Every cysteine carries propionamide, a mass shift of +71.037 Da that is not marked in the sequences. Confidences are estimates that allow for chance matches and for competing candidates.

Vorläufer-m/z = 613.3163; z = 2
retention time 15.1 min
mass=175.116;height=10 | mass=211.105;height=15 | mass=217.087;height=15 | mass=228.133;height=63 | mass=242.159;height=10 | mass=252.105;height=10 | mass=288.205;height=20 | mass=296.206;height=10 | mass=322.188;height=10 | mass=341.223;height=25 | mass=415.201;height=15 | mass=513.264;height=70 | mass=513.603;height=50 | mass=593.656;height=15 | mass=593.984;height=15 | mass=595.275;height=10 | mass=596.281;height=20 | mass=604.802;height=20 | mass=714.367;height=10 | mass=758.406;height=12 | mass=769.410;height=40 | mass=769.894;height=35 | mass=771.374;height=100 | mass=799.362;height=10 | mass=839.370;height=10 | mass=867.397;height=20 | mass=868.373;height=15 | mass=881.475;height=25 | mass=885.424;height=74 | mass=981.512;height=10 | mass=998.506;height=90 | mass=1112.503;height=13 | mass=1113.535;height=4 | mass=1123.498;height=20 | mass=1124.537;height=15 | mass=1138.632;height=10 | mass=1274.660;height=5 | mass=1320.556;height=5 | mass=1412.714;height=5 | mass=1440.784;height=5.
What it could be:
  LNLNGTYQFR - 99%
Calculated monoisotopic mass: 1224.6251 Da | Precursor error: -5.8 ppm | Matched intensity: 49% | Backbone bonds with an ion: 6 of 9 | Source protein: Titin (A0A8P4FY84) | Location: 8302-8311 | Organism: Dicentrarchus labrax | Measured neutral mass: 1224.618 Da | Order taken from the database: L1-N2, T6-Q8
Peak annotations:
| m/z | ion |
|---|---|
| 175.116 | y_1 |
| 211.105 | b_2-17 |
| 228.133 | b_2 |
| 322.188 | y_2 |
| 341.223 | b_3 |
| 596.281 | y_4-17 |
| 604.802 | p-17^2 |
| 714.367 | y_5 |
| 771.374 | y_6 |
| 867.397 | y_7-18 |
| 885.424 | y_7 |
| 998.506 | y_8 |

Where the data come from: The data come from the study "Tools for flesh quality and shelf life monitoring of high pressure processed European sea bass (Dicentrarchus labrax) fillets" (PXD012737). The sample was prepared from Dicentrarchus labrax. Recorded for this sample: run type: pooled QC. The digesting enzyme was trypsin. The measurements were made on TripleTOF 5600.